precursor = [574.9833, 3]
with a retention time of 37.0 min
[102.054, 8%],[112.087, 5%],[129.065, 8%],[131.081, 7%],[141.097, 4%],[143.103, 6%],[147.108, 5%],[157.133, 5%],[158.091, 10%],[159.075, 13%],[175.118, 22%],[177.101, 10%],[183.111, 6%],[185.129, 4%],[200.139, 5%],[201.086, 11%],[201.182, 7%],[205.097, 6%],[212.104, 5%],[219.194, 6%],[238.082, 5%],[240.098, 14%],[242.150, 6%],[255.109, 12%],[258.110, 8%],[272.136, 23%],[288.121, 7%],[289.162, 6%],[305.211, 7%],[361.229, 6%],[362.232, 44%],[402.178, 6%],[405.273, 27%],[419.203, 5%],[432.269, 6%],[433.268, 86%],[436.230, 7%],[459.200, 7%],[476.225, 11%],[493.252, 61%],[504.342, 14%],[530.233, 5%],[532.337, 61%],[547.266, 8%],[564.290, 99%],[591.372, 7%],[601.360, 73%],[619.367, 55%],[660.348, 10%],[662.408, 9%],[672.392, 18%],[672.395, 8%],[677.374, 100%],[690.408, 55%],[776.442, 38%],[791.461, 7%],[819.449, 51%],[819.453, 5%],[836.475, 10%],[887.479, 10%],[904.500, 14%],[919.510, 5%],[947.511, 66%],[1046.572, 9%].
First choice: [+304.2054]-GAVSAEQVIAGFNR - confident, 99%
Modified residues: an iTRAQ 8-plex tag on the N-terminus; Molecular formula: C68[13C]7H123N22[15N]O23; Calculated mass: 1721.9367 Da; Precursor error: -5.0 ppm; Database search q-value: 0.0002; Order not shown by the fragments: none
Ions assigned:
* 102.054 = immonium E
* 112.087 = immonium R-NH3
* 129.065 = internal AG
* 131.081 = internal SA-CO
* 157.133 = internal IA-CO
* 158.091 = y1-NH3
* 159.075 = internal SA
* 175.118 = y1
* 177.101 = internal GF-CO
* 185.129 = internal IA
* 201.086 = internal AE
* 205.097 = internal GF
* 240.098 = internal EQ-H2O
* 242.150 = internal IAG
* 258.110 = internal EQ
* 272.136 = y2-NH3
* 288.121 = internal SAE
* 289.162 = y2
* 305.211 = tag ion
* 362.232 = b1
* 405.273 = a2
* 419.203 = y3-NH3
* 433.268 = b2
* 436.230 = y3
* 476.225 = y4-NH3
* 493.252 = y4
* 504.342 = a3
* 532.337 = b3
* 547.266 = y5-NH3
* 564.290 = y5
* 591.372 = a4
* 601.360 = b4-H2O
* 619.367 = b4
* 660.348 = y6-NH3
* 672.395 = b5-H2O
* 677.374 = y6
* 690.408 = b5
* 776.442 = y7
* 791.461 = a6
* 819.453 = b6
* 887.479 = y8-NH3
* 904.500 = y8
* 919.510 = a7
* 947.511 = b7
* 1046.572 = b8

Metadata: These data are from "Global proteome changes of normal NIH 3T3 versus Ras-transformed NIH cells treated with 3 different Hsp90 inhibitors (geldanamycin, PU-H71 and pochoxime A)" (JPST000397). Sampled organism(s): Mus musculus. Peptides were produced with trypsin as the protease. Data were collected on TripleTOF 5600.